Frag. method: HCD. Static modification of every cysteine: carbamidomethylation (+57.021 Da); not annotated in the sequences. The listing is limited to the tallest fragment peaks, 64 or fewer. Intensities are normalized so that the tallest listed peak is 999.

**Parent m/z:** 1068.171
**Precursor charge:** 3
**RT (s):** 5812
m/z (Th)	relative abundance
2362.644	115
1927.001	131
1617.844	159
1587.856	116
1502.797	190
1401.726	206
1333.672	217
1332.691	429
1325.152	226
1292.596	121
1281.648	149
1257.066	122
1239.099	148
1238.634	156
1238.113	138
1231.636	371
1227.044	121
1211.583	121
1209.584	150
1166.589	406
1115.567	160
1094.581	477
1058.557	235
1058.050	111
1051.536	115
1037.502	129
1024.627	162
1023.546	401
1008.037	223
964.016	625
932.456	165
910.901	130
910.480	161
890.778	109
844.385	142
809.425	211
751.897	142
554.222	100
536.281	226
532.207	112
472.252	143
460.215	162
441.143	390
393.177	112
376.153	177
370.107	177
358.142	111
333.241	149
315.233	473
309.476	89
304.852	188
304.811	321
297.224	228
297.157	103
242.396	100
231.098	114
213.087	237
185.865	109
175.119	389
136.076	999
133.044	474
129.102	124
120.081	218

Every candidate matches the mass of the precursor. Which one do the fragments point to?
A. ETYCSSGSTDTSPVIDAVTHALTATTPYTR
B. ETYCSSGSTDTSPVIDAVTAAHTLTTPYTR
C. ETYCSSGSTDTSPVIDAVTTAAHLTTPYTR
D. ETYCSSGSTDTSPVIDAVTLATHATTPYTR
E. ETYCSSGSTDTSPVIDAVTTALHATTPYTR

A: ETYCSSGSTDTSPVIDAVTHALTATTPYTR.

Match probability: 99%
Peak assignments: 175.119: y1 +R, 536.281: y4 +PYT, 809.425: y7 +ATT, 910.480: y8 +T, 1023.546: y9 +L, 1094.581: y10 +A, 1231.636: y11 +H, 1332.691: y12 +T, 1502.797: y14 +AV, 751.897: y14^2, 1617.844: y15 +D, 1927.001: y18 +PVI, 964.016: y18^2, 1058.050: y20^2 +TS, 1115.567: y21^2 +D, 1238.113: y24^2 +GST, 1281.648: y25^2 +S, 1325.152: y26^2 +S, 231.098: b2 +ET, 213.087: b2-18, 376.153: b3-18, 133.044: imm. C(cam), 136.076: imm. Y, 1058.557: y20^2 iso1